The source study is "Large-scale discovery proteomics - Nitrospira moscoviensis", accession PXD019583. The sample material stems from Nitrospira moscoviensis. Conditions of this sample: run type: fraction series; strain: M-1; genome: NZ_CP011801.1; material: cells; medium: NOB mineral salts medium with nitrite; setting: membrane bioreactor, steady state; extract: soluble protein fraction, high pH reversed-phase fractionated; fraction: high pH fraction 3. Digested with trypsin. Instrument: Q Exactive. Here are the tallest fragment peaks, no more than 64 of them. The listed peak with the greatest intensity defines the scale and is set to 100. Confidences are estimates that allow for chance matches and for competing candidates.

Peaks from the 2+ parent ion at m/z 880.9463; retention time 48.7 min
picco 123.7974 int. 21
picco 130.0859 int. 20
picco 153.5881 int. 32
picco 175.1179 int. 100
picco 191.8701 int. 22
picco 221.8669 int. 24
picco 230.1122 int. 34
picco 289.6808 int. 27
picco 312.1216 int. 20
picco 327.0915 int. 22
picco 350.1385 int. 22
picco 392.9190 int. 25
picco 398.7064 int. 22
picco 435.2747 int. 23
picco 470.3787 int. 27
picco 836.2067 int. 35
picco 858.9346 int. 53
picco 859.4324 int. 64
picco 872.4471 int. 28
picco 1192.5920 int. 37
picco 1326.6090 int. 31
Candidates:
1. TQPSRAEEVQAEFLR | 60%
Observed mass: 1759.878 Da
Interpreted peaks:
m/z 175.1179: y1
m/z 230.1122: b2
m/z 435.2747: y3
m/z 872.4471: precursor-NH3 2+
m/z 1326.6090: b12